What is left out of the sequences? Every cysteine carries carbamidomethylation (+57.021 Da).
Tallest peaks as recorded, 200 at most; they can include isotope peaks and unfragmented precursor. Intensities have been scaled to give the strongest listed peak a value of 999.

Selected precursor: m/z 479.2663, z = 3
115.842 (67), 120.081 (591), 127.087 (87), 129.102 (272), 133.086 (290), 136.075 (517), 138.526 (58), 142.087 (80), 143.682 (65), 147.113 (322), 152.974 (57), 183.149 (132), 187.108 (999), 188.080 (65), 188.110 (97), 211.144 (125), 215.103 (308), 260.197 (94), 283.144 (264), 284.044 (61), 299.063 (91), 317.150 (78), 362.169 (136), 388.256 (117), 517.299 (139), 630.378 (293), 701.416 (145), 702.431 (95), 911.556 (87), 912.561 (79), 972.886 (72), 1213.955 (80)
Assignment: DVFYPLALEGALK
Estimated confidence: 99%
Formula: C69H106N14O19; Error: +0.8 ppm; Explained intensity: 76%; Bonds covered: 9 of 12; Measured neutral mass: 1434.777 Da
Labelled peaks: 187.108 [a(2)], 120.081 [immonium F], 136.075 [immonium Y], 147.113 [y(1)], 215.103 [b(2)], 630.378 [y(6)], 129.102 [y(1)-H2O], 701.416 [y(7)], 517.299 [y(5)], 362.169 [b(3)], 183.149 [int. PL-CO], 211.144 [int. PL], 388.256 [y(4)], 188.110 [a(2)+i], 702.431 [y(7)+i], 260.197 [y(2)], 911.556 [y(9)], 912.561 [y(9)+i]

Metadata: Bacterial cell lysates digested with trypsin, with phosphopeptide analysis; LC-MS/MS on Q Exactive and TripleTOF 5600 instruments. Sample conditions: organism: Helicobacter pylori. Enzymatic digestion was performed using trypsin.